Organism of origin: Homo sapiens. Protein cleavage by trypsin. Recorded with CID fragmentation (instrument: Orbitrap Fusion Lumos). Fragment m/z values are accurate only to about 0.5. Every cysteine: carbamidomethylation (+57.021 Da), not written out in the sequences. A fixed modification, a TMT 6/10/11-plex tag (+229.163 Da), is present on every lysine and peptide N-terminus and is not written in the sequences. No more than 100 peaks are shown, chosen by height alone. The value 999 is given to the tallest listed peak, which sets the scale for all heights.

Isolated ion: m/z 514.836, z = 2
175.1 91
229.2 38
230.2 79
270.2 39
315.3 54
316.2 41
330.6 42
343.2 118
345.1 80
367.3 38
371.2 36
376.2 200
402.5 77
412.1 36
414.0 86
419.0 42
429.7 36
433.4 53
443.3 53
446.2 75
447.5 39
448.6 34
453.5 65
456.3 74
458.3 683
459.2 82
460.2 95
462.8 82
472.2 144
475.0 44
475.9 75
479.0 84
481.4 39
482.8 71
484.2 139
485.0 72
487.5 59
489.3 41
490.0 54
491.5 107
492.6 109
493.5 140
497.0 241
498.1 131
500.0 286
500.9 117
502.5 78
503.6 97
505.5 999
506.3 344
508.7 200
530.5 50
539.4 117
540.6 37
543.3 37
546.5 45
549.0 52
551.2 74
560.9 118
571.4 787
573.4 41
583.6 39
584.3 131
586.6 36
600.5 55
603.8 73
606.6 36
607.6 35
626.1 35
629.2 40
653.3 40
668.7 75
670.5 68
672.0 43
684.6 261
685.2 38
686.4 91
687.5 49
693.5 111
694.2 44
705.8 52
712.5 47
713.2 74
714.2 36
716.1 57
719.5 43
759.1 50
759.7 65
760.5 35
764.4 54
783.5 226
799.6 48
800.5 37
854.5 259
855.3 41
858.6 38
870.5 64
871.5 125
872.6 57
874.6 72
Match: LLDIVAR
Conf.: favoured, 65%
What each peak is: 175.1 y1; 458.3 y4; 573.4 y5; 686.4 y6; 343.2 b1; 456.3 b2; 571.4 b3; 684.6 b4; 783.5 b5; 854.5 b6; 229.2 y2-NH3; 315.3 a1; 505.5 precursor-H2O++; 459.2 y4 M+1; 687.5 y6 M+1